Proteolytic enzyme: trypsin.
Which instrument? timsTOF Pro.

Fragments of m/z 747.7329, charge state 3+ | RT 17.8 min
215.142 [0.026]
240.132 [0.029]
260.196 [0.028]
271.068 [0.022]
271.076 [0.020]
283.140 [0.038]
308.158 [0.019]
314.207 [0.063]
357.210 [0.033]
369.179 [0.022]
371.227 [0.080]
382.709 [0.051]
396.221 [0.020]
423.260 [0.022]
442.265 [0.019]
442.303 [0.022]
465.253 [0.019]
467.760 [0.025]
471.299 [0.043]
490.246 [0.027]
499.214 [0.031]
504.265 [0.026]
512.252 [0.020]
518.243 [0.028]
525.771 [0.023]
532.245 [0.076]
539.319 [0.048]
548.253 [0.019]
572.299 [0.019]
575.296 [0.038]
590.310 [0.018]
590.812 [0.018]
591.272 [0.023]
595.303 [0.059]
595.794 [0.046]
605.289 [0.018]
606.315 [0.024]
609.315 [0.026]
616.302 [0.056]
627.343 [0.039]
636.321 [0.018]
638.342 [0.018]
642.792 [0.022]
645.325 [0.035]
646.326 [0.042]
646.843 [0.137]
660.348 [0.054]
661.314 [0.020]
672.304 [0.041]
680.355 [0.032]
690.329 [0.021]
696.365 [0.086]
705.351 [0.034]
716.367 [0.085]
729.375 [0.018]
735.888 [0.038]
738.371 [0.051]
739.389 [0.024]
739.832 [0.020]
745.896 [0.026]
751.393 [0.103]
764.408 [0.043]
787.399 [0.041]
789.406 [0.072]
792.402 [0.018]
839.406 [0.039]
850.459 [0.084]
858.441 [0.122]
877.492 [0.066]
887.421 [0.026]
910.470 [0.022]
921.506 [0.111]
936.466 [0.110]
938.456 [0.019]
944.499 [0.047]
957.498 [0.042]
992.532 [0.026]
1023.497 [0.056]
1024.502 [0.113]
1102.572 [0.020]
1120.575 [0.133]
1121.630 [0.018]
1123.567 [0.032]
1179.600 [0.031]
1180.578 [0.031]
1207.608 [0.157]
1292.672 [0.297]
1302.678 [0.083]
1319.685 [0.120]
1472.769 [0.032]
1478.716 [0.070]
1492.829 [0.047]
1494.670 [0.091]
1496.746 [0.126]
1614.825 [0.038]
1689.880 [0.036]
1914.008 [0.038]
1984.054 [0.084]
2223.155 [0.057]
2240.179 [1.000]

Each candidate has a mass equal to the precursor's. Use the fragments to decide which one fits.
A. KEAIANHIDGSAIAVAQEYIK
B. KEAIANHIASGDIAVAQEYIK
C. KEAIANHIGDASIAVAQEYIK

Option C.

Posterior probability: 99%
Assigned peaks:
240.132	b2-H2O
260.196	y2
382.709	b7++
423.260	y3
442.265	b4
467.760	b9++
595.303	b12-H2O++
595.794	b12-NH3++
627.343	b6
638.342	y18+++
680.355	y5
696.365	b14++
739.389	y14++
745.896	b15++
751.393	y6
764.408	b7
850.459	y7
877.492	b8
921.506	y8
992.532	y19++
1102.572	b11-H2O
1120.575	b11
1121.630	y10
1207.608	b12
1302.678	b13-H2O
1472.769	b15-H2O
1614.825	y15
1689.880	b17
1984.054	y19
Apparently also in the isolation window: TVLGVSPTYAELDK, 2+, precursor 746.90. Ions: b3 314.207, b4 371.227, y4 504.265, y6 738.371, y8 936.466, y9 1023.497, y12 1292.672